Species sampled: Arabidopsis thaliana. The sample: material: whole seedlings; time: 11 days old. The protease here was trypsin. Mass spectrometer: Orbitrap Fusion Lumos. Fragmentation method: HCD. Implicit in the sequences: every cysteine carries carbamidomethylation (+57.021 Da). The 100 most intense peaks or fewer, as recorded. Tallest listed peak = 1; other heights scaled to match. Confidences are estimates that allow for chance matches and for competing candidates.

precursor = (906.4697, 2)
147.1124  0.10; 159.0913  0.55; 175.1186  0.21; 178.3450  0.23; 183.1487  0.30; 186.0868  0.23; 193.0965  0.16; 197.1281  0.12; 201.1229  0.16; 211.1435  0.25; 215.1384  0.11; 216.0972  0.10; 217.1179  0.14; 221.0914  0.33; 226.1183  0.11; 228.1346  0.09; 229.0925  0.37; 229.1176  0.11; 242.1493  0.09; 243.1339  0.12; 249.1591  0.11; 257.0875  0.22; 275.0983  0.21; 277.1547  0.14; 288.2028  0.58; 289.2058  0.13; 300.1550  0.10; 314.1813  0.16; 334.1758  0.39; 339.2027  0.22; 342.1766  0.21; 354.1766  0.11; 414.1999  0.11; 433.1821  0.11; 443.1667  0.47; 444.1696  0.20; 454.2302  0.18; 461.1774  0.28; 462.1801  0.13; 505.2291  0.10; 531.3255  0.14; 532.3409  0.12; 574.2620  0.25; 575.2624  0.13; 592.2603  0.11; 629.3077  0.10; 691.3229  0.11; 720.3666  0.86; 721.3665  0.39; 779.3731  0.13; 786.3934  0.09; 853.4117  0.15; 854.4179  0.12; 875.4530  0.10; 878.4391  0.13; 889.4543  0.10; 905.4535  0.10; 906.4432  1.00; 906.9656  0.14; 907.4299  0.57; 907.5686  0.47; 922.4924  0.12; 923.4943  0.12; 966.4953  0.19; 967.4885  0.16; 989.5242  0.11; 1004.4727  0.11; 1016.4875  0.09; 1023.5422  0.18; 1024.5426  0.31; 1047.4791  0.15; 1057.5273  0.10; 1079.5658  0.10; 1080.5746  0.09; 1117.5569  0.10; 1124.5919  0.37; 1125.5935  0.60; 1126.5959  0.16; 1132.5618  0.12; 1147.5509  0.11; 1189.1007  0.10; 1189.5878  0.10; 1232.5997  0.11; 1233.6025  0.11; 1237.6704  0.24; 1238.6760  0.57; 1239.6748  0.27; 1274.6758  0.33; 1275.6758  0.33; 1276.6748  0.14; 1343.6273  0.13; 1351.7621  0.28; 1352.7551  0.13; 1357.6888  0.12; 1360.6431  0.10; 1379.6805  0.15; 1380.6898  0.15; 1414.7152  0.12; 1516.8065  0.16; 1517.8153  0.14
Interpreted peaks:
147.11  y1 +K
853.41  y7
966.50  y8 +I
1079.57  y9 +I
1379.68  y12 +NDA
221.09  b2 +GY
334.18  b3 +L
193.10  a2
854.42  y7 isotope
1080.57  y9 isotope
1380.69  y12 isotope
Proposed sequence: GYLVNDAIIFEAEMVK
Conf.: fairly confident
Mods: none; Formula: C83H130N18O25S; Theoretical neutral mass: 1810.9175 Da; Error: +4.0 ppm